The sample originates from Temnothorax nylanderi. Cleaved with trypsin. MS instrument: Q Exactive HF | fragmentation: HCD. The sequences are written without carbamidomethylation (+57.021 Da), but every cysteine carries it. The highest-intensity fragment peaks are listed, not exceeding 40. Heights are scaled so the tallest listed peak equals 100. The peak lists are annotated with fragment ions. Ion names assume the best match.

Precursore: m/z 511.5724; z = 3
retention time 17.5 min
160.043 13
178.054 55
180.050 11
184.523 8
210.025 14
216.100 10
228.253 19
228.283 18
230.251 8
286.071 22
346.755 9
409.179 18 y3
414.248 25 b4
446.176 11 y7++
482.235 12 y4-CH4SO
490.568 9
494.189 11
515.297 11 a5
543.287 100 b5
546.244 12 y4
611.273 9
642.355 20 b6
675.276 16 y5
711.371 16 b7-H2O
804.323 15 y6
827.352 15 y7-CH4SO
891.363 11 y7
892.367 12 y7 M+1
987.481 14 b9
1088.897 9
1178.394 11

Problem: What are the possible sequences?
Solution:
1) TRGVEVSEEHM(+15.99)DK, 99%

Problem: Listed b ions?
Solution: b4, b5, b6 and b9.

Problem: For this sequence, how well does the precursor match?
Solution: The mass error is +1.1 ppm, as the calculated m/z is 511.5718.

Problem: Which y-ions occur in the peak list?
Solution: y3, y4, y5, y6 and y7.

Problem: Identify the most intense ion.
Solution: Identity of m/z 543.287: b5 - the first 5 residues (TRGVE), charge 1+.